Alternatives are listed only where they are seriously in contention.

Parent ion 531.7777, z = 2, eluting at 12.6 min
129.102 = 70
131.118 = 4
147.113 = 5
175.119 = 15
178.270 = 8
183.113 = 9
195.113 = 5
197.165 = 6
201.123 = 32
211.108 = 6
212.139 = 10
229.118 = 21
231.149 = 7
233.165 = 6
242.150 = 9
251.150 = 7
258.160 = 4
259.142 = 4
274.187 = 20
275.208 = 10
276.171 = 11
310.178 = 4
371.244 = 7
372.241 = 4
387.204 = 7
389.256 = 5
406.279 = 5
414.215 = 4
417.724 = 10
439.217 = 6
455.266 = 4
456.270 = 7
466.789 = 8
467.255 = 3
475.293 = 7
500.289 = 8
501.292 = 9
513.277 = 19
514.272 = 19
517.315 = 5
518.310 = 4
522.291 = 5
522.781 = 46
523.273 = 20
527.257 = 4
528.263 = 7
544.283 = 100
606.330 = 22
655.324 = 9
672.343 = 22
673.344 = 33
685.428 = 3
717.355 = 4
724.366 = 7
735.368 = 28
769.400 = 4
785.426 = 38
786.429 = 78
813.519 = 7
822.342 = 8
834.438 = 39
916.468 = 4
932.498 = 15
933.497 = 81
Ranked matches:
* EVVEMAEKK - 0.99
Modified residues: none
Calculated mass: 1061.5427 Da
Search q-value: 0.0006
Organism: Mus musculus
Precursor neutral mass: 1061.541 Da
Fragment assignments:
129.102 = 70 "y(1)-H2O"
131.118 = 4 "unknown"
147.113 = 5 "y(1)"
175.119 = 15 "unknown"
178.270 = 8 "unknown"
183.113 = 9 "unknown"
195.113 = 5 "unknown"
197.165 = 6 "unknown"
201.123 = 32 "a(2)"
211.108 = 6 "b(2)-H2O"
212.139 = 10 "unknown"
229.118 = 21 "b(2)"
231.149 = 7 "unknown"
233.165 = 6 "unknown"
242.150 = 9 "unknown"
251.150 = 7 "unknown"
258.160 = 4 "unknown"
259.142 = 4 "unknown"
274.187 = 20 "unknown"
275.208 = 10 "y(2)"
276.171 = 11 "unknown"
310.178 = 4 "b(3)-H2O"
371.244 = 7 "unknown"
372.241 = 4 "unknown"
387.204 = 7 "unknown"
389.256 = 5 "unknown"
406.279 = 5 "unknown"
414.215 = 4 "unknown"
417.724 = 10 "y(7)++"
439.217 = 6 "b(4)-H2O"
455.266 = 4 "unknown"
456.270 = 7 "unknown"
466.789 = 8 "unknown"
467.255 = 3 "y(8)++"
475.293 = 7 "y(4)"
500.289 = 8 "unknown"
501.292 = 9 "unknown"
513.277 = 19 "unknown"
514.272 = 19 "unknown"
517.315 = 5 "unknown"
518.310 = 4 "unknown"
522.291 = 5 "unknown"
522.781 = 46 "unknown"
523.273 = 20 "parent-NH3++"
527.257 = 4 "unknown"
528.263 = 7 "unknown"
544.283 = 100 "unknown"
606.330 = 22 "y(5)"
655.324 = 9 "unknown"
672.343 = 22 "unknown"
673.344 = 33 "unknown"
685.428 = 3 "unknown"
717.355 = 4 "y(6)-H2O"
724.366 = 7 "unknown"
735.368 = 28 "y(6)"
769.400 = 4 "unknown"
785.426 = 38 "unknown"
786.429 = 78 "unknown"
813.519 = 7 "unknown"
822.342 = 8 "unknown"
834.438 = 39 "y(7)"
916.468 = 4 "y(8)-NH3"
932.498 = 15 "unknown"
933.497 = 81 "y(8)"
Looks chimeric with: KFLQPGSQR (2+, m/z 530.80): 175.119 is y(1) | 276.171 is b(2) | 389.256 is b(3) | 517.315 is b(4) | 544.283 is y(5) | 672.343 is y(6) | 785.426 is y(7) | 932.498 is y(8)

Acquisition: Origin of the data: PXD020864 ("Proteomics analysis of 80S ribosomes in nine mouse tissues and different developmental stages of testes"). Derived from Mus musculus. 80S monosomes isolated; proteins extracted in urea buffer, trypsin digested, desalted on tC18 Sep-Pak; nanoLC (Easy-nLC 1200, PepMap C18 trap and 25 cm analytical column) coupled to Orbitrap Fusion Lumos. The sample: material: liver; time: adult; extract: 80S ribosome (monosome) proteins. Digestion: trypsin. Instrument: Orbitrap Fusion Lumos (fragmentation by HCD).